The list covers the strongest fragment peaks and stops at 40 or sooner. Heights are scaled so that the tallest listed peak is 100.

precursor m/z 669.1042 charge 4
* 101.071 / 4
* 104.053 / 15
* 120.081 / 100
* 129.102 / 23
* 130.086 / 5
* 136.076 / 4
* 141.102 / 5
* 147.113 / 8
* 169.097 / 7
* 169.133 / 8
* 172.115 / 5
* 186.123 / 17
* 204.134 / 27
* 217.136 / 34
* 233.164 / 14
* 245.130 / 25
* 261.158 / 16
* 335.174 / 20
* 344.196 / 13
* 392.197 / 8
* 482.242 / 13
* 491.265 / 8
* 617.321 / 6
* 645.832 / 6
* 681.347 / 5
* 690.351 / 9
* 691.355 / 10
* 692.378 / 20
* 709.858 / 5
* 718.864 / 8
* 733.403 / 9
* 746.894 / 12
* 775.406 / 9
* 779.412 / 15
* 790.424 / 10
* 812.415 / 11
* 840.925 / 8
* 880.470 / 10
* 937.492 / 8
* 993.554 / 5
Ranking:
1. (+57.02)-FNKPFVFLMIEQNTKSPLFMGK (55%)
2. FNKPFVFLMIE(+57.02)QNTKSPLFMGK (10%)
Matched peaks, assuming the first: 120.08: Imm-F | 204.13: y(2) | 245.13: internal-PF | 129.10: y(1)-H2O | 692.38: y(6) | 335.17: y(3) | 186.12: y(2)-H2O | 261.16: internal-FL | 779.41: y(7) | 104.05: Imm-M | 233.16: internal-FL-CO | 344.20: internal-PFV | 482.24: y(4) | 746.89: y(13)^2+ | 812.42: y(14)^2+ | 691.36: b(5) | 790.42: b(6) | 690.35: y(12)^2+ | 147.11: y(1) | 491.27: internal-PFVF | 937.49: b(7) | 392.20: internal-FLM | 617.32: y(11)-NH3^2+ | 130.09: y(1)-NH3 | 681.35: y(12)-H2O^2+ | 101.07: Imm-Q

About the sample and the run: Sample: Homo sapiens. The sample: material: brain tumor tissue lysate; treatment: immunoprecipitation with anti-ANXA2 antibody; extract: ANXA2 immunoprecipitate, SDS-PAGE separated. The digestion used trypsin. Recorded with HCD fragmentation (instrument: Q Exactive).